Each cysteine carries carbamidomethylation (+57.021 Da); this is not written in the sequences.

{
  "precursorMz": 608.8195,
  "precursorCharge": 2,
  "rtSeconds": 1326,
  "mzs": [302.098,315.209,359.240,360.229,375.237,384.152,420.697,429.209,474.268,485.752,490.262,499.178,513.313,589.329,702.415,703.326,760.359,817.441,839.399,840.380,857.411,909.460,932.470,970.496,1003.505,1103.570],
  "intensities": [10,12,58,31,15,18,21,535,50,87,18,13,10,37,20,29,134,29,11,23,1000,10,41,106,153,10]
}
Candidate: FVIPGNDDAIR [near certain]
Mods: none | Molecular formula: C54H85N15O17 | Error: -0.3 ppm | Explained intensity: 84% | Bond coverage: 5 of 10 | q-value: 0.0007 | Protein's organism: Myxococcus xanthus | Measured neutral mass: 1215.624 Da | Order not shown by the fragments: F1-V2, G5-D7, A9-R11
Peak identities:
y(3) 359.24
y(4) 474.27
y(7) 760.36
y(8) 857.41
y(8)^2 429.21
y(9) 970.50
y(9)^2 485.75
b(3) 360.23
y(8)-H2O 839.40
y(8)-NH3^2 420.70
internal DDA 302.10
internal PGND 384.15
internal PGNDD 499.18

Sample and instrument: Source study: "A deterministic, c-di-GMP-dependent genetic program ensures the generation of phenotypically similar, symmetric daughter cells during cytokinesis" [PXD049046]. Source organism: Myxococcus xanthus. The sample: material: cells; treatment: biotin 100 µM and cephalexin 35 µg/ml; time: 4 h; medium: 1% CTT liquid medium; extract: streptavidin enrichment of biotinylated proteins, on-bead tryptic digest. Digest: trypsin. Fragment spectra were generated by HCD and measured on Orbitrap Exploris 480.